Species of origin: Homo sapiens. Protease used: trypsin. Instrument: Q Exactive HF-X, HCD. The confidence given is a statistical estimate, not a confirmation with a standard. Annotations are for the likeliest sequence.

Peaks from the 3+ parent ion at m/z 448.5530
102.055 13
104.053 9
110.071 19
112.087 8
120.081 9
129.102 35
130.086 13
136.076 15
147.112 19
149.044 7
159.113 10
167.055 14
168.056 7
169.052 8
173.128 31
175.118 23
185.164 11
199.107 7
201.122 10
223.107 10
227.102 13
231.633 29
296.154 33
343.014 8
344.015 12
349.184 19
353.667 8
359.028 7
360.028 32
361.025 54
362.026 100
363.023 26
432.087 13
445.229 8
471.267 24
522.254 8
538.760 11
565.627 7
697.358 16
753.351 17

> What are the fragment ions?
175.118 [y1+]; 231.633 [y3++]; 296.154 [y4++]; 353.667 [y5++]; 538.760 [y8++]; 753.351 [b6+]; 445.229 [y3-NH3+]; 102.055 [imm E]; 104.053 [imm M]; 112.087 [imm R-NH3]

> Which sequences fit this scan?
(pyro)-QRLQEDEMRR
Confidence: secure
Runners-up: none

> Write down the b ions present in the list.
b6.

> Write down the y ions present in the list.
y1, y3, y4, y5 and y8.

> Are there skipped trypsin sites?
missed=2; after R2 and R9.